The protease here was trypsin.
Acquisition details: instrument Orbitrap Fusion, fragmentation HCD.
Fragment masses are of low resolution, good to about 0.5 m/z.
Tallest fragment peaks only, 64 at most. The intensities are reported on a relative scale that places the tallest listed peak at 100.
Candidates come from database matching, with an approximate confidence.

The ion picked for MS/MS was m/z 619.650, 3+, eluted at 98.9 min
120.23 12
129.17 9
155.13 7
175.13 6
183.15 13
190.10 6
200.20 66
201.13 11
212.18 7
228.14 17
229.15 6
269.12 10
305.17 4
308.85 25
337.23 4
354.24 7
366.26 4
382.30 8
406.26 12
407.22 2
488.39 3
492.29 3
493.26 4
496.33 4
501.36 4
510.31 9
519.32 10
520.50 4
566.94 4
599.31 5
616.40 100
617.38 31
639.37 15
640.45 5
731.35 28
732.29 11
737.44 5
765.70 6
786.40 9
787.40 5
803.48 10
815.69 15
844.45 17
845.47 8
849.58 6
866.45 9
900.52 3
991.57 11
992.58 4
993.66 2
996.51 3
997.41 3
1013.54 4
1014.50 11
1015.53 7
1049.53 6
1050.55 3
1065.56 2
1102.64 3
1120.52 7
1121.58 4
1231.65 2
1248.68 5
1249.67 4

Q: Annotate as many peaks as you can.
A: 120.23 [F immonium] | 175.13 [y1] | 200.20 [a2] | 228.14 [b2] | 308.85 [y5++] | 366.26 [y6++] | 406.26 [y3] | 407.22 [y3 M+1] | 501.36 [y4-H2O] | 519.32 [y4] | 520.50 [y4 M+1] | 599.31 [y5-NH3] | 616.40 [y5] | 617.38 [y5 M+1] | 731.35 [y6] | 732.29 [y6 M+1] | 737.44 [b7] | 815.69 [y14++] | 844.45 [y7] | 845.47 [y7 M+1] | 866.45 [b8] | 991.57 [y8] | 992.58 [y8 M+1] | 996.51 [b9-NH3] | 1013.54 [b9] | 1120.52 [y9] | 1121.58 [y9 M+1] | 1231.65 [y10-NH3] | 1248.68 [y10] | 1249.67 [y10 M+1]

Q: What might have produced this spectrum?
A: NIPNGLQEFLDPLCQR 0.99